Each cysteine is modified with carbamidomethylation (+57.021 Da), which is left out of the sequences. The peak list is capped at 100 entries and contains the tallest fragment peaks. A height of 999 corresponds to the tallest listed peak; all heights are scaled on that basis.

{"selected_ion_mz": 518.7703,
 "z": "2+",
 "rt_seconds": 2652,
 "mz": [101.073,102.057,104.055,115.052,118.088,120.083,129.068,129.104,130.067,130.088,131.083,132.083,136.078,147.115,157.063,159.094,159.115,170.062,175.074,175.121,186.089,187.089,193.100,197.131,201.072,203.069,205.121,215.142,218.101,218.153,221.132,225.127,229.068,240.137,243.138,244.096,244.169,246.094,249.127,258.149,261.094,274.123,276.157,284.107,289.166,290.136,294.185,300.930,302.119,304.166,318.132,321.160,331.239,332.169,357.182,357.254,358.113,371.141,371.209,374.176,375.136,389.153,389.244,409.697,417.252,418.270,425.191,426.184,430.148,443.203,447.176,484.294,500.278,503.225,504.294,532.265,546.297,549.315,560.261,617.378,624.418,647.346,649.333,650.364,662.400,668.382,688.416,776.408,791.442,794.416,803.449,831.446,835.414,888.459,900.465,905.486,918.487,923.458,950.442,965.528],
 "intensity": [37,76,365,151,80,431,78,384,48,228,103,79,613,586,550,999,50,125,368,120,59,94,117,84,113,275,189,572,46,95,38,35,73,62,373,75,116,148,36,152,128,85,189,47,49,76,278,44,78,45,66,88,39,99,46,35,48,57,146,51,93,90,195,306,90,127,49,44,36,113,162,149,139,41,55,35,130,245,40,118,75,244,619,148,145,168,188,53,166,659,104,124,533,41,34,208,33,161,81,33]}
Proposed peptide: MNEIMSLAK
Reliability: 99%
PTMs: none | Formula: C43H77N11O14S2 | Theoretical neutral mass: 1035.5093 Da | Precursor error: +16.2 ppm | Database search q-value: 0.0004 | Order not shown by the fragments: none
Peak identities: y1 = 147.12 | y1-H2O = 129.10 | imm M = 104.06 | y5 = 549.32 | y1-NH3 = 130.09 | y8 = 905.49 | y7 = 791.44 | b2 = 246.09 | y6 = 662.40 | y4 = 418.27 | y2 = 218.15 | b3 = 375.14 | imm E = 102.06 | b2-NH3 = 229.07 | b3-NH3 = 358.11 | a2 = 218.10 | y8-NH3 = 888.46 | y3 = 331.24
Looks chimeric with: AGGYAIM(+15.99)LPK/2 at m/z 518.79, with b2 = 129.07 | b3 = 186.09 | y2 = 244.17 | y3 = 357.25 | y4 = 504.29 | y5 = 617.38 | y6 = 688.42 | y9 = 965.53

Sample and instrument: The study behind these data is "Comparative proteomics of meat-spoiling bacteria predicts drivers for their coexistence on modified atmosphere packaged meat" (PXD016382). Conditions of this sample: material: bacterial cells; medium: meat simulation medium; time: exponential growth phase. Enzymatic digestion was performed using trypsin. For these measurements the instrument was Q Exactive HF-X and fragmentation was done by HCD.